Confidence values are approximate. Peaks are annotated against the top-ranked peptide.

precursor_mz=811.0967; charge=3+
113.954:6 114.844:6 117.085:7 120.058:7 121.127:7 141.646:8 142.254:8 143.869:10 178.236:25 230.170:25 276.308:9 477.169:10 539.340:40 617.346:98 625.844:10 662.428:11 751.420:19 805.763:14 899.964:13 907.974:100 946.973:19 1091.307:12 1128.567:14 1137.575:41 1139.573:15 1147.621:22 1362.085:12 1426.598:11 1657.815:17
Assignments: 230.170 [intact tag], 539.340 [y2+], 617.346 [b4+], 751.420 [y4+], 907.974 [y13++], 946.973 [b15++], 1128.567 [b8+], 1147.621 [y8+]
Top hit: SGK(+229.16)DPNHYRPEGLPDK(+229.16)Y
Conf.: highly likely
Modifications: a TMT 6/10/11-plex tag on K3 and a TMT 6/10/11-plex tag on K16 | Molecular formula: C103[13C]8H169N27[15N]2O32 | Calculated mass: 2430.2698 Da | Matched intensity: 57% | Protein: Serum amyloid A protein (SAA, Q1T772) | Protein's organism: Felis catus | Neutral mass: 2430.268 Da | Residues the ladder does not order: S1-D4, P5-Y8, P10-L13, P14-D15, K16-Y17

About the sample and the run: Material from Felis catus was analysed. The sample: material: kidney medulla. Enzyme: trypsin. Analysis was carried out on Orbitrap Fusion Lumos.